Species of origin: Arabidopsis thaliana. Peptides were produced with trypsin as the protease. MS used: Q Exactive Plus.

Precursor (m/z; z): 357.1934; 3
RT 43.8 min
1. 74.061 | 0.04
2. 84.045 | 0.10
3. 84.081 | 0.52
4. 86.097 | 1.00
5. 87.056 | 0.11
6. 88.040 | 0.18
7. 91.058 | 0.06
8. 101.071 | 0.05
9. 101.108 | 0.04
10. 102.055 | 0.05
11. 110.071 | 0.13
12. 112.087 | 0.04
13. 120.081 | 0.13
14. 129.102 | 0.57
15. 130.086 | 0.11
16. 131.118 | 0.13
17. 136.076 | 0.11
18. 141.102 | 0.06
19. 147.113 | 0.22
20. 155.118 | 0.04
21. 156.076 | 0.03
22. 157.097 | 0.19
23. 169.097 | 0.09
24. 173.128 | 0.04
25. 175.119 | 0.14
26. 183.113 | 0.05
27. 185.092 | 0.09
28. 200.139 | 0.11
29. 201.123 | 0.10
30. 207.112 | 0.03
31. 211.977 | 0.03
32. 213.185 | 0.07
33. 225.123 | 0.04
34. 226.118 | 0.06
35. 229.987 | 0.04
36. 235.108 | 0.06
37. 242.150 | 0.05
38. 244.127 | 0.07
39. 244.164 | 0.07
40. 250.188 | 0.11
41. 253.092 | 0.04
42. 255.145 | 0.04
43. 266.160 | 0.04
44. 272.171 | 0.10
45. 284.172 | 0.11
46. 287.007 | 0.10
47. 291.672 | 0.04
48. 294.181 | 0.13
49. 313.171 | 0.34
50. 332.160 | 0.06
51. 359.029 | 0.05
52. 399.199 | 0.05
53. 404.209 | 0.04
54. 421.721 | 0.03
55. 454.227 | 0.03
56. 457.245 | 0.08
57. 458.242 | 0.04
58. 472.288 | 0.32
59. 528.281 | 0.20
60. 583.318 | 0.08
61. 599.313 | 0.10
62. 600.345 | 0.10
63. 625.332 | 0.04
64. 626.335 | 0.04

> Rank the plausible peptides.
#1 NLDKSIDHK (confidence 99%)

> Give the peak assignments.
86.097: immonium L/I
129.102: y1-H2O
84.081: immonium K-NH3
147.113: y1
88.040: immonium D
110.071: immonium H
87.056: a1
200.139: a2
130.086: y1-NH3
284.172: y2
599.313: y5
399.199: y3
266.160: y2-H2O
74.061: y1 2+
101.108: immonium K
454.227: b4-NH3
421.721: y7 2+

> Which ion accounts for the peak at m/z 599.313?
That's y5 at m/z 599.313, in other words the last 5 residues (SIDHK), charge 1+.

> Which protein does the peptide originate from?
Polyadenylate-binding protein 8 (PAB8, Q9FXA2), residues 139 to 147; it is shared, with other genes numbering 3.